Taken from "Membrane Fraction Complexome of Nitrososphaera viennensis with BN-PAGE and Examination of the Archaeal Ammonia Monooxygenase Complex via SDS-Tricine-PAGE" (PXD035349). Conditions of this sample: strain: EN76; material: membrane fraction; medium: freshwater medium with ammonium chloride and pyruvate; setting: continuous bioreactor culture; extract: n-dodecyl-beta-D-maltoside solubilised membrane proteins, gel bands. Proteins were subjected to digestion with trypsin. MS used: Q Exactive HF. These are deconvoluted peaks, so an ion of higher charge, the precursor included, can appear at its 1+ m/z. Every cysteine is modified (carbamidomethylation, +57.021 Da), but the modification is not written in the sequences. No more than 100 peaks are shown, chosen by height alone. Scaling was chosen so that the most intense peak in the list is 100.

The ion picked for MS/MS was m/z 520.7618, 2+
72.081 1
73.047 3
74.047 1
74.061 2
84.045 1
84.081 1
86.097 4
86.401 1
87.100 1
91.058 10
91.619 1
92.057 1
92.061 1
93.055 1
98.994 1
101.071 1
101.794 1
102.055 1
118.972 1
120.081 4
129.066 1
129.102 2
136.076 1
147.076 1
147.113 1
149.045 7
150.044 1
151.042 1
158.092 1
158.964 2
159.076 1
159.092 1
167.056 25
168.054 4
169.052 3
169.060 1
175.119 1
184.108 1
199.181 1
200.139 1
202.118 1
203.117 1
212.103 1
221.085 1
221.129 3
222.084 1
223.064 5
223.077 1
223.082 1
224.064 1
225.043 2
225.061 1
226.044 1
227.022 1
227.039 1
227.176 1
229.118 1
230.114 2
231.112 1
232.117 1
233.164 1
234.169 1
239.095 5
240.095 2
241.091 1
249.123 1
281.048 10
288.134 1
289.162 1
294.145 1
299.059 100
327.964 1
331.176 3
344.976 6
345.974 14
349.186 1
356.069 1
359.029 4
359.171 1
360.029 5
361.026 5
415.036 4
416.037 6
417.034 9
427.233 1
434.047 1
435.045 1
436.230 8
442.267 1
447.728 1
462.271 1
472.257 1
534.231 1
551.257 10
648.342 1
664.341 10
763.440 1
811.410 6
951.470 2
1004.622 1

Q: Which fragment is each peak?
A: 551.26 (y5) | 664.34 (y6) | 436.23 (y4) | 811.41 (y7) | 86.10 (Imm-L/I) | 120.08 (Imm-F) | 230.11 (b3) | 951.47 (y9-H2O) | 74.06 (Imm-T) | 289.16 (y3) | 212.10 (b3-H2O) | 359.17 (b4-H2O) | 447.73 (y8-H2O++) | 129.07 (b2) | 175.12 (y1) | 472.26 (b5-H2O) | 101.07 (a2) | 158.09 (y1-NH3) | 534.23 (y5-NH3) | 202.12 (a3) | 87.10 (Imm-L/I isotope)

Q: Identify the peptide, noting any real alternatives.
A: AGTFLDFGGR
Confidence: 99%

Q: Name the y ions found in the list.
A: y1, y3, y4, y5, y6 and y7.

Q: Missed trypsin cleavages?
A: No, none.

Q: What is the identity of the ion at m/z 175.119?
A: Ion: y1. m/z: 175.119. Corresponds to the last residue (R), charge 1+.